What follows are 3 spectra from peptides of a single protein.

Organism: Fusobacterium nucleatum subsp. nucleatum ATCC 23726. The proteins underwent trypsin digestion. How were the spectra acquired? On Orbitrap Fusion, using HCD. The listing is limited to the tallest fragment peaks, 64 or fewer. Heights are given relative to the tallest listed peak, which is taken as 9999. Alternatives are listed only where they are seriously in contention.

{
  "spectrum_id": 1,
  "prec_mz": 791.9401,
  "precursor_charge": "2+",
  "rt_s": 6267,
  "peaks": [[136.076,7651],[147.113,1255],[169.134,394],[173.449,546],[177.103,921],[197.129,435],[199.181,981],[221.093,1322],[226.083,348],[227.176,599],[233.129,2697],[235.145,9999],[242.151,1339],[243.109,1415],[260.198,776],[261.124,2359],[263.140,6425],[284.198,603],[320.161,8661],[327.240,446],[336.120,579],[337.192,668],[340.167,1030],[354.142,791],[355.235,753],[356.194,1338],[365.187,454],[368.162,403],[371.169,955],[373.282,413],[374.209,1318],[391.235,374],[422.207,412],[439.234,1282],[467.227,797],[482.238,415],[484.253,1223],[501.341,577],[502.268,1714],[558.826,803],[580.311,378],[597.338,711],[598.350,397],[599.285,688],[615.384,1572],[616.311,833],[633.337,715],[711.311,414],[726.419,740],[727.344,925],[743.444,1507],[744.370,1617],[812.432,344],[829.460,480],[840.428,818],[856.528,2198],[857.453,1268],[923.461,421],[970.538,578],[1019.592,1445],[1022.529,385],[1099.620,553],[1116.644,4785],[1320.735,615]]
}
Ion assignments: y(1) +K at 147.11, y(2) +I at 260.20, y(3) +L at 373.28, y(4) +Q at 501.34, y(5) +N at 615.38, y(6) +Q at 743.44, y(7) +L at 856.53, y(8) +Y at 1019.59, y(9) +P at 1116.64, y(9)^2 at 558.83, y(11) +GF at 1320.74, b(2) +VY at 263.14, b(3) +G at 320.16, b(4) +F at 467.23, b(6) +PY at 727.34, b(7) +L at 840.43, y(6)-17 at 726.42, y(9)-17 at 1099.62, a(2) at 235.15, a(4) at 439.23, a(7) at 812.43, internal LI-28 at 199.18, internal YG at 221.09, internal LI at 227.18, internal PY-28 at 233.13, internal LQ at 242.15, internal QN at 243.11, internal PY at 261.12, internal QLI at 355.24, internal LQN at 356.19, internal YGF at 368.16, internal QNQ at 371.17, internal PYL at 374.21, internal LQNQ at 484.25, internal PYLQ at 502.27, internal PYLQN at 616.31, internal PYLQNQ at 744.37, imm(Y) at 136.08
Match: VYGFPYLQNQLIK
Reliability: probable, 90%

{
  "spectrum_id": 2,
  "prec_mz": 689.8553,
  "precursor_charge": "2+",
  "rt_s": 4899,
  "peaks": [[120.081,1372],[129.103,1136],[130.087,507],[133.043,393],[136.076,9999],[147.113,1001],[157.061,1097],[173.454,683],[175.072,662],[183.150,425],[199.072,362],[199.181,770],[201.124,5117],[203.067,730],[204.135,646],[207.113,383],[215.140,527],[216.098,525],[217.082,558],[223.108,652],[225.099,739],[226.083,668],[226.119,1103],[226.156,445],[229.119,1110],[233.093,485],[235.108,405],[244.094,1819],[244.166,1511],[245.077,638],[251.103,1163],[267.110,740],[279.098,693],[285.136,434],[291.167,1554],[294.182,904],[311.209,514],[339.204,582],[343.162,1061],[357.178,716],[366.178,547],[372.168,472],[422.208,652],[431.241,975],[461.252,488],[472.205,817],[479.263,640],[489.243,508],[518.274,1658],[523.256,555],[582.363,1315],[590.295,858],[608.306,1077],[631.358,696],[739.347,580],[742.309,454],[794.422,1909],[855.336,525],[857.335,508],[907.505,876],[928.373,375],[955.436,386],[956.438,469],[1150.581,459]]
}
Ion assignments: y(1) +K at 147.11, y(2) +F at 294.18, y(3) +H at 431.24, y(4) +S at 518.27, y(5) +I at 631.36, y(6) +Y at 794.42, y(7) +I at 907.51, b(2) +DI at 229.12, b(3) +N at 343.16, b(4) +E at 472.21, y(1)-18 at 129.10, y(1)-17 at 130.09, a(2) at 201.12, internal NE-28 at 216.10, internal SH at 225.10, internal NE-18 at 226.08, internal NE at 244.09, internal HF at 285.14, internal INE at 357.18, internal SHF at 372.17, imm(F) at 120.08, imm(Y) at 136.08
Match: DINEIYISHFK
Reliability: confident, 99%

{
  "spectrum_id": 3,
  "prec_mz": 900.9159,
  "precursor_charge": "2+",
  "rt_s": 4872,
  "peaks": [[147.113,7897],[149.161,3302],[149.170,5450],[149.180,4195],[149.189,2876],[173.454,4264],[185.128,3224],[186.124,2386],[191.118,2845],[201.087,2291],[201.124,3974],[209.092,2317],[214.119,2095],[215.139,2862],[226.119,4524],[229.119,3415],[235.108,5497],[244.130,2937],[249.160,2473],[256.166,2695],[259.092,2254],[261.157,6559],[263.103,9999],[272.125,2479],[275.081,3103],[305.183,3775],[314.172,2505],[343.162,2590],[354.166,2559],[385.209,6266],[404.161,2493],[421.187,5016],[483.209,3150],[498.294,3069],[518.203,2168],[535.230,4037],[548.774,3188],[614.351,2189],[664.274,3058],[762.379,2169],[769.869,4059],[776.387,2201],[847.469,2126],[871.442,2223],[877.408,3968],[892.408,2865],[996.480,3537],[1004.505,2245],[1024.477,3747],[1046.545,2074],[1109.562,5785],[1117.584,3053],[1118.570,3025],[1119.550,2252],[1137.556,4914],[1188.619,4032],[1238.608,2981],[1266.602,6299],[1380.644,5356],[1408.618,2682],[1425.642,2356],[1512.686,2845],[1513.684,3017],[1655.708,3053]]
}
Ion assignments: y(1) +K at 147.11, y(2) +N at 261.16, y(3) +C(+57.02) at 421.19, y(4) +N at 535.23, y(5) +E at 664.27, y(11) at 1425.64, y(12)^2 +I at 769.87, b(2) +FD at 263.10, b(7) at 877.41, b(8) +F at 1024.48, b(9) +I at 1137.56, b(10) +E at 1266.60, b(11) +N at 1380.64, y(2)-17 at 244.13, y(3)-17 at 404.16, y(4)-17 at 518.20, y(11)-17 at 1408.62, b(9)-18 at 1119.55, a(2) at 235.11, a(8) at 996.48, a(9) at 1109.56, a(10) at 1238.61, parent-17^2 at 892.41
Match: FDIDETRFIENC(+57.02)NK
Reliability: confident, 99%

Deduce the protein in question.
Capsule polysaccharide biosynthesis protein (HMPREF0397_1949, D5RFG4).

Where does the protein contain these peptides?
FDIDETRFIENCNK (168-181), VYGFPYLQNQLIK (300-312), DINEIYISHFK (443-453).

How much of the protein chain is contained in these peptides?
8% (38 of 470 residues).